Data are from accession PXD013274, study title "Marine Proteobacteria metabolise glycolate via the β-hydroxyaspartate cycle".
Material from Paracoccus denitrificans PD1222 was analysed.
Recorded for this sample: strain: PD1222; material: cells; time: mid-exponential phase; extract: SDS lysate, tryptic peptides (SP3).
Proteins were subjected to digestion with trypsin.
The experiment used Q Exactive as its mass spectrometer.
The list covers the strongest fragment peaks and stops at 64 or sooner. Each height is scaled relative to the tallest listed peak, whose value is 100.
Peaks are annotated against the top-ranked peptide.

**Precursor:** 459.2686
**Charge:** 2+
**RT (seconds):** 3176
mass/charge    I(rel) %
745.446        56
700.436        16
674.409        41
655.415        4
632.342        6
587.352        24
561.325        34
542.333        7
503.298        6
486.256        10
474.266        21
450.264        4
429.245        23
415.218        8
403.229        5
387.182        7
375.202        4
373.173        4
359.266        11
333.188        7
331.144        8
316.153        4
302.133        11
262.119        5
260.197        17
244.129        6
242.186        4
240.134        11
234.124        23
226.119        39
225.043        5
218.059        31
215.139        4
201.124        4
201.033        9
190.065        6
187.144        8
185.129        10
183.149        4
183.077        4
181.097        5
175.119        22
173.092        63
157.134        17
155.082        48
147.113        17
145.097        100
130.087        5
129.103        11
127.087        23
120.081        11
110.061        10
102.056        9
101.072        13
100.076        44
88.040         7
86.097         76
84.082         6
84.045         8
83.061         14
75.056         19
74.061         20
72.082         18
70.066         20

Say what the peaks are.
147.11 y1 | 260.20 y2 | 359.27 y3 | 561.33 y5 | 674.41 y6 | 745.45 y7 | 173.09 b2 | 244.13 b3 | 129.10 y1-H2O | 130.09 y1-NH3 | 242.19 y2-H2O | 155.08 b2-H2O | 226.12 b3-H2O | 145.10 a2 | 450.26 precursor-H2O 2+ | 157.13 AL-CO internal | 185.13 AL internal | 201.12 LS internal | 302.13 SDV internal | 316.15 LSD internal | 415.22 LSDV internal | 72.08 imm V | 74.06 imm T | 84.08 imm K-NH3 | 86.10 imm L/I | 88.04 imm D

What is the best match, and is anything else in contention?
ATALSDVLK
Confidence in the match: very high, 99%
Another precursor seems to contribute: GC(cam)LLALDR/2 at m/z 459.25, with 175.12 y1 | 218.06 b2 | 331.14 b3 | 403.23 y3 | 474.27 y4 | 587.35 y5 | 700.44 y6